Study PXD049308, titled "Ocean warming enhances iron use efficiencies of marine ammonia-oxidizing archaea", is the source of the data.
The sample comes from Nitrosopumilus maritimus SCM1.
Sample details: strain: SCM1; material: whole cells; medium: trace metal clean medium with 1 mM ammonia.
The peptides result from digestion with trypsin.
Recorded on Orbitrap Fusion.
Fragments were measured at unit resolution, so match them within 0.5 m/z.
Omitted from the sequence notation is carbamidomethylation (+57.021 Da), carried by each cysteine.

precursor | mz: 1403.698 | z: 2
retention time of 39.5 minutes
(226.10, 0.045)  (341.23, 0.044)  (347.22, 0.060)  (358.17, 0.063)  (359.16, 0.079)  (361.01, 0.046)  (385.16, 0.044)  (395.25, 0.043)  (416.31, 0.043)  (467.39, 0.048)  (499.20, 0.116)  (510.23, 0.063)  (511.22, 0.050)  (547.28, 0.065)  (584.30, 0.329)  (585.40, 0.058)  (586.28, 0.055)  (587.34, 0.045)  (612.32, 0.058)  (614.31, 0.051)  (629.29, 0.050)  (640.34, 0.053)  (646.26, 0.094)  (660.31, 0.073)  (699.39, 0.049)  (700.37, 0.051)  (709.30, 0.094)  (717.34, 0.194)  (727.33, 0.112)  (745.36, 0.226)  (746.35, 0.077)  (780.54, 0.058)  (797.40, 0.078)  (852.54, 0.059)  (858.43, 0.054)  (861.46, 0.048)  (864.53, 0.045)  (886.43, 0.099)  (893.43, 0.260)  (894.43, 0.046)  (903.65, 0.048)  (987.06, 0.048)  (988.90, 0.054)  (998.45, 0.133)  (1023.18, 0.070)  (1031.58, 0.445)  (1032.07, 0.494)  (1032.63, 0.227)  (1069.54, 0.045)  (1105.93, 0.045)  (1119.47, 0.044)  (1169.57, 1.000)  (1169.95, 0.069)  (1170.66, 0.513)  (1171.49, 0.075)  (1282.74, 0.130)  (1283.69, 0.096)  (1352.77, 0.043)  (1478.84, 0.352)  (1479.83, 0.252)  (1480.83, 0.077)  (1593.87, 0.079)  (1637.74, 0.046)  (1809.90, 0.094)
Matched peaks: y3 = 347.22, a4 = 359.16, y4 = 510.23, b7-17 = 629.29, b7 = 646.26, a8 = 717.34, b8-18 = 727.33, b8 = 745.36, b8 isotope = 746.35, y14^2 = 797.40, y15^2 = 861.46, y7 = 886.43, b11 = 998.45, y19^2 = 1031.58, y10 = 1169.57, y11 = 1282.74, y11 isotope = 1283.69, y13 = 1478.84, y13 isotope = 1479.83, y14 = 1593.87, b17 = 1637.74
Potential peptides:
  LDSASDGVPGVSQDPVLPGETFQYSLK (confidence 90%)
Modifications: none; Molecular formula: C124H192N30O44; Bond coverage: 11 of 26; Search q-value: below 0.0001; From protein: Multicopper oxidase type 3 (Nmar_1136, A9A4Q4); Neutral mass: 2805.381 Da